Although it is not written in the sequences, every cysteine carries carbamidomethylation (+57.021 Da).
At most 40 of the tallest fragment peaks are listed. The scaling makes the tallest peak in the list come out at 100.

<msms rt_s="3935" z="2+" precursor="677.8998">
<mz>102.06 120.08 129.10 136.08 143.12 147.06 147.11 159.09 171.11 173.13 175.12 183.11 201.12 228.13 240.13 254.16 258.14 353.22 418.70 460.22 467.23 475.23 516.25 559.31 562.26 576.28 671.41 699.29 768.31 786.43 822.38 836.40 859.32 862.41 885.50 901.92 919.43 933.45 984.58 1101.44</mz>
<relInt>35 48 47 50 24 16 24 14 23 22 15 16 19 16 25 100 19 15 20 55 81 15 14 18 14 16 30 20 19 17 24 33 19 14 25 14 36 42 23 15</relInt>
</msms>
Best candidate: AVSIVVDPIQSVK
Estimated probability: 99%
Other possibilities: none
Modified residues: none
Chemical formula: C61H107N15O19
Intensity explained: 25%
Backbone bonds with an ion: 7 of 12
Species: Ectocarpus siliculosus
Stretches of unproven order: A1-V2, P8-V12
Ions assigned: 129.10 y1-H2O | 671.41 y6 | 885.50 y8 | 240.13 b3-H2O | 147.11 y1 | 143.12 a2 | 171.11 b2 | 984.58 y9 | 258.14 b3 | 786.43 y7 | 353.22 b4-H2O

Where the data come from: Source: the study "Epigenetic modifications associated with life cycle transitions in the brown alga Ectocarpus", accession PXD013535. Material from Ectocarpus siliculosus was analysed. Sample conditions: strain: Ec32; material: histones from isolated nuclei; extract: acid-extracted histones, SDS-PAGE gel band, protease digest. Digestion enzyme: trypsin. Acquisition: HCD on Q Exactive HF-X.